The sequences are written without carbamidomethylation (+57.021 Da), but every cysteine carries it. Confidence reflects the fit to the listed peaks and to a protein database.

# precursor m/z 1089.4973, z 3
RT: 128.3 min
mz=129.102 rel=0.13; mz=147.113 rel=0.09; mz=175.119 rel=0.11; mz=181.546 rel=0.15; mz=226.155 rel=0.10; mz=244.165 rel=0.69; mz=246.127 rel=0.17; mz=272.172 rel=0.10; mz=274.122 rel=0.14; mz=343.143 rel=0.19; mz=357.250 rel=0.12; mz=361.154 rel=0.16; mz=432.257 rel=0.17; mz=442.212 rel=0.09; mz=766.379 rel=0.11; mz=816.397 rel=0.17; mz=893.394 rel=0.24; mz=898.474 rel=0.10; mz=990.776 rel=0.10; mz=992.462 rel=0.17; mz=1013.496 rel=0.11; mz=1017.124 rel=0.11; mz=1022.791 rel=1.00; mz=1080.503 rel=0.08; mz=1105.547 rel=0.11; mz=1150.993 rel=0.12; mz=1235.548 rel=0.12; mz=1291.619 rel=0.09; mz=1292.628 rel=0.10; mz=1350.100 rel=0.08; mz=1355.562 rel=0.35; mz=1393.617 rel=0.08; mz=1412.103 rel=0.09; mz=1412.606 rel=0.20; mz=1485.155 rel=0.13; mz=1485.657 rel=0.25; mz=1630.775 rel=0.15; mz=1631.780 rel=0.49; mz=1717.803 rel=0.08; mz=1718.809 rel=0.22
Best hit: LSPPSSSAASSYSFSDLNSTRGDADMYDLPK
Est. probability: 0.60
Other possibilities: something else (confidence 0.40)
Observed mass: 3265.470 Da
Annotation:
mz=129.102 rel=0.13 ann=y1-H2O; mz=147.113 rel=0.09 ann=y1; mz=175.119 rel=0.11 ann=unassigned; mz=181.546 rel=0.15 ann=unassigned; mz=226.155 rel=0.10 ann=y2-H2O; mz=244.165 rel=0.69 ann=y2; mz=246.127 rel=0.17 ann=unassigned; mz=272.172 rel=0.10 ann=unassigned; mz=274.122 rel=0.14 ann=unassigned; mz=343.143 rel=0.19 ann=unassigned; mz=357.250 rel=0.12 ann=y3; mz=361.154 rel=0.16 ann=unassigned; mz=432.257 rel=0.17 ann=unassigned; mz=442.212 rel=0.09 ann=unassigned; mz=766.379 rel=0.11 ann=y6; mz=816.397 rel=0.17 ann=unassigned; mz=893.394 rel=0.24 ann=unassigned; mz=898.474 rel=0.10 ann=unassigned; mz=990.776 rel=0.10 ann=unassigned; mz=992.462 rel=0.17 ann=unassigned; mz=1013.496 rel=0.11 ann=unassigned; mz=1017.124 rel=0.11 ann=unassigned; mz=1022.791 rel=1.00 ann=y29(3+); mz=1080.503 rel=0.08 ann=unassigned; mz=1105.547 rel=0.11 ann=unassigned; mz=1150.993 rel=0.12 ann=unassigned; mz=1235.548 rel=0.12 ann=unassigned; mz=1291.619 rel=0.09 ann=unassigned; mz=1292.628 rel=0.10 ann=unassigned; mz=1350.100 rel=0.08 ann=unassigned; mz=1355.562 rel=0.35 ann=unassigned; mz=1393.617 rel=0.08 ann=unassigned; mz=1412.103 rel=0.09 ann=unassigned; mz=1412.606 rel=0.20 ann=unassigned; mz=1485.155 rel=0.13 ann=y28(2+); mz=1485.657 rel=0.25 ann=y28(2+) 13C; mz=1630.775 rel=0.15 ann=unassigned; mz=1631.780 rel=0.49 ann=unassigned; mz=1717.803 rel=0.08 ann=unassigned; mz=1718.809 rel=0.22 ann=unassigned

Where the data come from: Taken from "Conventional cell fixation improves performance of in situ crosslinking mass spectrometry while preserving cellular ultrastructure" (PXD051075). Organisms in this study: Escherichia coli and Homo sapiens. Experimental condition: strain: A549; material: cells; treatment: 4% formaldehyde fixation; dose: 1 mM labeling reagent; time: 30 min labeling; medium: Ham's F-12K with 10% FBS. Protease: trypsin. Spectra were recorded on Orbitrap Eclipse using HCD fragmentation.